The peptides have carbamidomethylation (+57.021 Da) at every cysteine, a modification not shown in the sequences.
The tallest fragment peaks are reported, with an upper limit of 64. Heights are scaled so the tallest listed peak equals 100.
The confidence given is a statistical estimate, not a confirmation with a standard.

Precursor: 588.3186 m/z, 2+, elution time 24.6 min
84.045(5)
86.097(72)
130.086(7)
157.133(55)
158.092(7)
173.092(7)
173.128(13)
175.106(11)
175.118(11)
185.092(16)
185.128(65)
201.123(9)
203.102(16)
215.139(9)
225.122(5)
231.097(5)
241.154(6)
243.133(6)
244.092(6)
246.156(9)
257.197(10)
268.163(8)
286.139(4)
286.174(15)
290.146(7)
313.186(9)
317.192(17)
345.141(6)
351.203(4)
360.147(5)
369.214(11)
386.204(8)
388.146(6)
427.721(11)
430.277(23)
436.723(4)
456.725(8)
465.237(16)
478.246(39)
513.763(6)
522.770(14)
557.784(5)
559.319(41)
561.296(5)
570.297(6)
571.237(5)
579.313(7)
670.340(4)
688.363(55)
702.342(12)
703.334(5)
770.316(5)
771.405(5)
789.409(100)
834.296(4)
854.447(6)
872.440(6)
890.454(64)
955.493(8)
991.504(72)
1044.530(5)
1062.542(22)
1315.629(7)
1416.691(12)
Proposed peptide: LATTTEELAAR (99%)
PTMs: none
Chemical formula: C49H86N14O19
Calculated monoisotopic mass: 1174.6194 Da
Intensity explained: 75%
Bond coverage: 10 of 10
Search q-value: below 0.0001
Taxon: Sordaria macrospora
Peak annotations:
84.045(5) (E-H2O immonium)
86.097(72) (L/I immonium)
130.086(7) (unknown)
157.133(55) (a2+)
158.092(7) (y1-NH3+)
173.092(7) (internal AT)
173.128(13) (unknown)
175.106(11) (internal TT-CO)
175.118(11) (y1+)
185.092(16) (internal TT-H2O)
185.128(65) (b2+)
201.123(9) (unknown)
203.102(16) (internal TT)
215.139(9) (internal EL-CO)
225.122(5) (internal EL-H2O)
231.097(5) (internal TE)
241.154(6) (unknown)
243.133(6) (internal EL)
244.092(6) (unknown)
246.156(9) (y2+)
257.197(10) (unknown)
268.163(8) (b3-H2O+)
286.139(4) (unknown)
286.174(15) (b3+)
290.146(7) (unknown)
313.186(9) (unknown)
317.192(17) (y3+)
345.141(6) (unknown)
351.203(4) (unknown)
360.147(5) (unknown)
369.214(11) (b4-H2O+)
386.204(8) (y7-H2O++)
388.146(6) (unknown)
427.721(11) (unknown)
430.277(23) (y4+)
436.723(4) (y8-H2O++)
456.725(8) (unknown)
465.237(16) (unknown)
478.246(39) (unknown)
513.763(6) (unknown)
522.770(14) (y10-H2O++)
557.784(5) (unknown)
559.319(41) (y5+)
561.296(5) (unknown)
570.297(6) (unknown)
571.237(5) (unknown)
579.313(7) (p-H2O++)
670.340(4) (unknown)
688.363(55) (y6+)
702.342(12) (unknown)
703.334(5) (unknown)
770.316(5) (unknown)
771.405(5) (y7-H2O+)
789.409(100) (y7+)
834.296(4) (unknown)
854.447(6) (unknown)
872.440(6) (y8-H2O+)
890.454(64) (y8+)
955.493(8) (unknown)
991.504(72) (y9+)
1044.530(5) (y10-H2O+)
1062.542(22) (y10+)
1315.629(7) (unknown)
1416.691(12) (unknown)

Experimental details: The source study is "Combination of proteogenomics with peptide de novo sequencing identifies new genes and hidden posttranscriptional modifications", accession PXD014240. Species of origin: Sordaria macrospora. Recorded for this sample: strain: R19027 (wild type); genotype: wild type; genome: PRJNA391581; material: mycelium; time: 7 days; medium: BMM liquid medium; method: trypsin digestion, pH 8. Enzyme used for proteolysis: trypsin.